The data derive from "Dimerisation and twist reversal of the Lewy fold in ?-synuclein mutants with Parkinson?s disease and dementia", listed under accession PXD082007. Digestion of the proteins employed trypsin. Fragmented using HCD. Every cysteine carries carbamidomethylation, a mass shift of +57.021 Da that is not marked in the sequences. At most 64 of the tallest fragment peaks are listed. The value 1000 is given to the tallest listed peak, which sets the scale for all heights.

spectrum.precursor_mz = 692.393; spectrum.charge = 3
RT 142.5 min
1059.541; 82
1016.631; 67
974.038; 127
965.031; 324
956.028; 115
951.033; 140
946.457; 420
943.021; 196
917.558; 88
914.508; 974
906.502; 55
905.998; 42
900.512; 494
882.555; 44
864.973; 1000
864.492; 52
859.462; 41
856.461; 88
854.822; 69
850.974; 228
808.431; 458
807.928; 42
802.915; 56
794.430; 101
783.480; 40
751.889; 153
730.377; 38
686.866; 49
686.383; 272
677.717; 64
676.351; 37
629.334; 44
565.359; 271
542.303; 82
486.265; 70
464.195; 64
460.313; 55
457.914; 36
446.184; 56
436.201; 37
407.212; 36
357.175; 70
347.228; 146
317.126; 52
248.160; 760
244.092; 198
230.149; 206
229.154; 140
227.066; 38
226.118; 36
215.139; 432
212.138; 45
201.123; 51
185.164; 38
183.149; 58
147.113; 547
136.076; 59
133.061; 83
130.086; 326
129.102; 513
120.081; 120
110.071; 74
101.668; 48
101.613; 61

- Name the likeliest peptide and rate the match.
  RTQGVSTTDLVGRMLLVTK
Match confidence: 0.99

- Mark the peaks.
  - y1-H2O, 129.10
- y1-NH3, 130.09
- y1, 147.11
- VT internal, 201.12
- y2-H2O, 230.15
- y2, 248.16
- y3, 347.23
- b8-H2O(2+), 407.21
- y4, 460.31
- b5, 542.30
- y10(2+), 565.36
- b6, 629.33
- b7, 730.38
- b14(2+), 751.89
- b15(2+), 808.43
- b16-NH3(2+), 856.46
- b16(2+), 864.97
- y17-H2O(2+), 900.51
- b17-NH3(2+), 906.00
- b17-NH3(2+) iso1, 906.50
- b17(2+), 914.51
- y8, 917.56
- b9, 946.46
- y18-H2O(2+), 951.03
- b18-H2O(2+), 956.03
- b18(2+), 965.03
- y9, 1016.63
- b10, 1059.54

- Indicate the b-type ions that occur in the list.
  b5, b6, b7, b9, b10, b14, b15, b16, b17 and b18.

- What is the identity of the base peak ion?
  Ion b16(2+) is the peak at m/z 864.973: the first 16 residues (RTQGVSTTDLVGRMLL), charge 2+.

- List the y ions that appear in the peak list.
  y1, y2, y3, y4, y8, y9 and y10.

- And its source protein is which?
  Ethanolamine-phosphate cytidylyltransferase (PCYT2, Q99447), residues 140 to 158.